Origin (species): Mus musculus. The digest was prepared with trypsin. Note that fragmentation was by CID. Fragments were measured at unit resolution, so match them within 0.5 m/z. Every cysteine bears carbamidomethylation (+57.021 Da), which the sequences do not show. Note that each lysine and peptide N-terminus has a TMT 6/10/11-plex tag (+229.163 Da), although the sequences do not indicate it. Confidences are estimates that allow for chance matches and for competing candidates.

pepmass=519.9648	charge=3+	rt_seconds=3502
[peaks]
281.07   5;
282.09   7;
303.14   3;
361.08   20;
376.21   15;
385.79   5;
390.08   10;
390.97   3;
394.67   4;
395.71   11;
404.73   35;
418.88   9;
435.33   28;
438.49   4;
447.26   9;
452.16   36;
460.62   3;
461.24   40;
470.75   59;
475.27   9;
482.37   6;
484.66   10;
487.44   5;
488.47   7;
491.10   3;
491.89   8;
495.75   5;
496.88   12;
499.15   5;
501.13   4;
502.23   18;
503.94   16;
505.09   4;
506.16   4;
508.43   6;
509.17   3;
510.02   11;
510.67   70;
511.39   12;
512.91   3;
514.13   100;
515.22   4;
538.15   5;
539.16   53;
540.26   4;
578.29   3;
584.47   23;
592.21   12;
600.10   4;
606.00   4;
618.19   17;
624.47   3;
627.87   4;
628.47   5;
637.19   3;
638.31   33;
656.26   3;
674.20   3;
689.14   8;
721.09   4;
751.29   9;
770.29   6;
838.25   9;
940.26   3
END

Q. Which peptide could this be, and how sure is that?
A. {"LAQVEVAVESQR": "very strong"}

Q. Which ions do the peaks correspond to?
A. 514.13 precursor-H2O^3, 470.75 b7^2, 435.33 b6^2, 502.23 y4-NH3, 618.19 y5, 511.39 b8-H2O^2, 390.08 y3, 628.47 b10^2, 394.67 y7^2, 303.14 y2, 390.97 y3 13C

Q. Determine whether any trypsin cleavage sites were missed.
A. There are none.

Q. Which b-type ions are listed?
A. b6, b7 and b10.

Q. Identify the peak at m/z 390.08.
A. m/z 390.08 = y3; the last 3 residues (SQR), charge 1+.

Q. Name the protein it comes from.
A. GrpE protein homolog 2, mitochondrial (Grpel2, O88396), residues 211 to 222.